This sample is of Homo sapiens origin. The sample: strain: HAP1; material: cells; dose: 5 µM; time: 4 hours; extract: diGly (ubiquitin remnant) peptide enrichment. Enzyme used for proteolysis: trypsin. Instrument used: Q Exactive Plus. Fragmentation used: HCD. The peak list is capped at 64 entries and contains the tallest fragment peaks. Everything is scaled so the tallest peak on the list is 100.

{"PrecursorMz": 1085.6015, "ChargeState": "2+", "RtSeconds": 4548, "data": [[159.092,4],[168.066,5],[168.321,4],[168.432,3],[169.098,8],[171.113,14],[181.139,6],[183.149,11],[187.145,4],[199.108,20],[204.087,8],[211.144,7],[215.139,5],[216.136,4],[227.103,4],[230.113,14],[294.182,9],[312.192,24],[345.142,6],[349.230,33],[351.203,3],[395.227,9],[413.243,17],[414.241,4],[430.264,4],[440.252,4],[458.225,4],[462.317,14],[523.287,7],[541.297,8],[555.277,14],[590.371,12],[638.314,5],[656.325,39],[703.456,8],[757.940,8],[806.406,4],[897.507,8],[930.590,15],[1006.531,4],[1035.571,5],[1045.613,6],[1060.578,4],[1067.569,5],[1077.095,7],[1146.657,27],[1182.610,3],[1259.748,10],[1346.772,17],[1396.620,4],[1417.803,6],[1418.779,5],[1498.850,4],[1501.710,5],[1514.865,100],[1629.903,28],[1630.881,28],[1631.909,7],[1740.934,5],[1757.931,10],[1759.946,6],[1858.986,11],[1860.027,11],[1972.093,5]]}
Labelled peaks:
169.10  internal PA
171.11  a2
181.14  y1
183.15  internal PL-CO
187.15  internal LT-CO
199.11  b2
211.14  internal PL
215.14  internal LT
230.11  internal TQ
294.18  b3-H2O
312.19  b3
345.14  internal TQD
349.23  y3
395.23  b4-H2O
413.24  b4
440.25  internal PLTQ
458.23  internal LTQD
462.32  y4
523.29  b5-H2O
541.30  b5
555.28  internal PLTQD
590.37  y5
638.31  b6-H2O
656.33  b6
703.46  y6
757.94  y14(2+)
806.41  b8-H2O
930.59  y8
1006.53  b10-H2O
1045.61  y9
1077.10  prec-NH3(2+)
1146.66  y10
1259.75  y11
1346.77  y12
1417.80  y13
1514.87  y14
1629.90  y15
1740.93  y16-NH3
1757.93  y16
1858.99  y17
1972.09  y18
Top hit: TPLTQDPASITDNLLQLPAR[Label:13C(6)]
ID confidence: 0.99
Other possibilities: none
Molecular formula: C88[13C]6H158N26O32
Intensity explained: 80%
Protein match: Splicing factor ESS-2 homolog (ESS2, Q96DF8)
Organism: Homo sapiens
Precursor neutral mass: 2169.188 Da
Residues whose order the peaks leave open: T1-P2, N13-L14, P18-A19